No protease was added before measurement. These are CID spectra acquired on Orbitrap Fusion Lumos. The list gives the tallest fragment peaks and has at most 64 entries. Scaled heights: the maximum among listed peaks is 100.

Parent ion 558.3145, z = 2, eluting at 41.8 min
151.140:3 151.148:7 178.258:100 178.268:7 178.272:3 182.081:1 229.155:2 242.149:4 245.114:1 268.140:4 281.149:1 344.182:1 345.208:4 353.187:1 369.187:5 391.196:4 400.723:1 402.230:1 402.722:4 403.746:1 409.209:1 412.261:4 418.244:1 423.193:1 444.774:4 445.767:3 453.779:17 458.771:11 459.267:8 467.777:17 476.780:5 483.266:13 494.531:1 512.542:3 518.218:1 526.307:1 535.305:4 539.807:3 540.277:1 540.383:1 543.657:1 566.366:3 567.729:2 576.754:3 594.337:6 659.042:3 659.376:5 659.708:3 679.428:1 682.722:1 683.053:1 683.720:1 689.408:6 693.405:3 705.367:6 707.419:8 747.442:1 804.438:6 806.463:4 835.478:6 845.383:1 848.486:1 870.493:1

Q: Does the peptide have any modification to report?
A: Yes. Modification(s): cyclisation to pyroglutamate on the N-terminus.

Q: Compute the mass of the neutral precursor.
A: 1114.614 Da. Working: subtract the proton mass 1.00728 from the m/z, then multiply by 2.

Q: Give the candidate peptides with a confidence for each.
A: (pyro)-QRTPKIQVY
Probability correct: 99%

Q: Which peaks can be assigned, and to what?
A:
182.081  y1
281.149  y2
409.209  y3
747.442  y6
848.486  y7
268.140  b2
369.187  b3
594.337  b5
707.419  b6
835.478  b7
418.244  b7(2+)
467.777  b8(2+)
391.196  y3-18
689.408  b6-18
345.208  b6-18(2+)
458.771  b8-18(2+)
459.267  b8-17(2+)
679.428  a6
566.366  internal PKIQV